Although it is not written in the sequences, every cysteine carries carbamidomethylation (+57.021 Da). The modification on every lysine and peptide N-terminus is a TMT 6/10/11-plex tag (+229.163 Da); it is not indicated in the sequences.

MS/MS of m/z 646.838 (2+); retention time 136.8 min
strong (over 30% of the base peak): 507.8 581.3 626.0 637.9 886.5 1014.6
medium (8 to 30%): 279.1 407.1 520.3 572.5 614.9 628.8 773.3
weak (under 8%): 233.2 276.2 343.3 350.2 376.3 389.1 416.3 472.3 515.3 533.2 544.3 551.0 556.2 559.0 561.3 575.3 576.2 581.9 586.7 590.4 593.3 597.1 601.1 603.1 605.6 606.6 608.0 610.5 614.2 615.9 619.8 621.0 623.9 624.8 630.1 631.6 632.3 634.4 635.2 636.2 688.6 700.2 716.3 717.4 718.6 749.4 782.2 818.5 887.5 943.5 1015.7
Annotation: 279.1: y_2 +M[+15.9949]L; 350.2: y_3 +A; 407.1: y_4 +G; 520.3: y_5 +I; 749.4: y_7 +TQ; 544.3: b_3 +AQD; 773.3: b_5 +TQ; 886.5: b_6 +I; 943.5: b_7 +G; 1014.6: b_8 +A; 389.1: y_4-H2O; 637.9: precursor-H2O 2+; 887.5: b_6 iso1; 1015.7: b_8 iso1
Sequence: AQDTQIGAM[+15.9949]L [0.99]
Mods: oxidation on M9; Chemical formula: C51[13C]4H94N13[15N]O19S; Theoretical neutral mass: 1291.6645 Da; Explained intensity: 39%; Bonds covered: 5 of 9; Source protein: Thymidine phosphorylase (Tymp, Q5FVR2); Position in protein: 59-68; Protein's organism: Rattus norvegicus

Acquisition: The sample comes from Rattus norvegicus. Conditions of this sample: strain: Han Wistar (RjHan:WI); time: 12 weeks on diet; diet: CDAA and CSAA animals mixed in one TMT plex. Digestion of the proteins employed trypsin. Setup: Orbitrap Fusion Lumos, CID. Fragment tolerance: 0.5 m/z.